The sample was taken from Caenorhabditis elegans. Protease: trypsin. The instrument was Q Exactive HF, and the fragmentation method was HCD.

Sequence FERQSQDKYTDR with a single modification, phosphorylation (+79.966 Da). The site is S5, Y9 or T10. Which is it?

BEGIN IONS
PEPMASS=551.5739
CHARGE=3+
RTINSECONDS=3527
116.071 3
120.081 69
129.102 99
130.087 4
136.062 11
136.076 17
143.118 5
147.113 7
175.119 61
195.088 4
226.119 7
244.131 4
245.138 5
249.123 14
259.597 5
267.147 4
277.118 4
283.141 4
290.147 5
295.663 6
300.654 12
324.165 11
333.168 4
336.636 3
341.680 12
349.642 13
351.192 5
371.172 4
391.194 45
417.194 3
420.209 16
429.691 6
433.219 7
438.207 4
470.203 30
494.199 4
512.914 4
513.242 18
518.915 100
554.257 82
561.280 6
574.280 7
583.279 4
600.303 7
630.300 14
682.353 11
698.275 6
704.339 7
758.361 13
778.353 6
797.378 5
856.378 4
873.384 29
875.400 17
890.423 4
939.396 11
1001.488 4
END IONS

The ion evidence from y5++ at 341.680, y4 at 554.257 and y5 at 682.353 matches a modified S5 and not a modification on Y9. Agreement with y5++ at 341.680, y3 at 391.194 and y4 at 554.257 is found for S5 but not for T10. The site is S5, that is, FERQS[Phospho]QDKYTDR.

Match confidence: confident, 99%
Matched peaks: imm F 120.081, imm Y 136.076, y1 175.119, internal-DK 244.131, a2 249.123, b2 277.118, y2 290.147, y5-NH3++ 333.168, y5++ 341.680, y3 391.194, b3 433.219, parent-H3PO4+++ 518.915, y4 554.257, b4 561.280, b5-H3PO4 630.300, y5 682.353, y11-H3PO4++ 704.339, b6-H3PO4 758.361, y6 797.378, b7-H3PO4 873.384, b8-H3PO4 1001.488